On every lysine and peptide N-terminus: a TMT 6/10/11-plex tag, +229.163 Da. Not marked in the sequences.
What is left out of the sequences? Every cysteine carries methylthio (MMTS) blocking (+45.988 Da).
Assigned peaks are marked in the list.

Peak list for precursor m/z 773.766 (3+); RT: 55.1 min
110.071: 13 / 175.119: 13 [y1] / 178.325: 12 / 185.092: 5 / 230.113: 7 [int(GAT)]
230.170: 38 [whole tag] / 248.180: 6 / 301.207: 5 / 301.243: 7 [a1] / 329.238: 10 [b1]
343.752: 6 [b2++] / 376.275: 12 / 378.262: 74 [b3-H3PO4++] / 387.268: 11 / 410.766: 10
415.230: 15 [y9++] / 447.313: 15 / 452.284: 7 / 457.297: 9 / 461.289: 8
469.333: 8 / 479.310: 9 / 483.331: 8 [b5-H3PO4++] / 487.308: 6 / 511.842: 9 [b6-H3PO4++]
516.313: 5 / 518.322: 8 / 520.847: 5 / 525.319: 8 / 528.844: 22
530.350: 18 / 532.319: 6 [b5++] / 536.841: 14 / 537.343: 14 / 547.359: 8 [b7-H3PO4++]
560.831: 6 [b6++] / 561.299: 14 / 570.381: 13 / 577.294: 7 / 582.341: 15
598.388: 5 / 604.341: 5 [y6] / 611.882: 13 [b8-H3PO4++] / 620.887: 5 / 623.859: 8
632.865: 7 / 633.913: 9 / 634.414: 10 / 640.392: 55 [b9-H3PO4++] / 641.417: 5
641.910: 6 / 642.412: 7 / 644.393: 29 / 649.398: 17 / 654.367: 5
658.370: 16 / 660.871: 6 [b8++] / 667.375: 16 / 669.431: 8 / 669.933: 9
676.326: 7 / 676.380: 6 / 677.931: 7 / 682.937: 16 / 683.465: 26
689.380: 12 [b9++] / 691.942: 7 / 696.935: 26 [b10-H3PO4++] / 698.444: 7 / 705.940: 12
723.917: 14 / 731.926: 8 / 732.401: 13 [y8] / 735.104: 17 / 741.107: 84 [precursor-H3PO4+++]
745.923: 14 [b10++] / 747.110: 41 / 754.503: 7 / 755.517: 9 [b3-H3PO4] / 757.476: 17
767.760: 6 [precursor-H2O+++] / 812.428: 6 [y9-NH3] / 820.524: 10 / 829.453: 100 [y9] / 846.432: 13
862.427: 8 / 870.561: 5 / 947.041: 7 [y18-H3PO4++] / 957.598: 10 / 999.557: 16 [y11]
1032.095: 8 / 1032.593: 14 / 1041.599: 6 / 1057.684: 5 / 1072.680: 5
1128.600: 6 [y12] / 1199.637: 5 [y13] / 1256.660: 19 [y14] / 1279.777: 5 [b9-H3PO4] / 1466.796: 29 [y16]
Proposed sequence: VKS(+79.97)PLGAEGIPGATAGLSR
How sure: near certain
Other contenders: n/a
Elemental formula: C93[13C]8H174N25[15N]2O32P | Backbone bonds with an ion: 12 of 18 | Protein match: Myosin XVIIIb (Myo18b, E9PV66) | Taxon: Mus musculus | Measured neutral mass: 2318.276 Da | Residues the ladder does not order: P4-L5, G12-A13, T14-S18

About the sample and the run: The sample derives from Mus musculus. The sample: strain: C57BL/6J; material: quadriceps muscle; extract: TiO2 phosphopeptide enrichment (acetyl-lysine flow-through); sex: female; mixed groups: young, aged, aged + Corylin, pooled reference. Proteolysis was carried out with trypsin. The mass spectrometer used for acquisition was Orbitrap Fusion Lumos.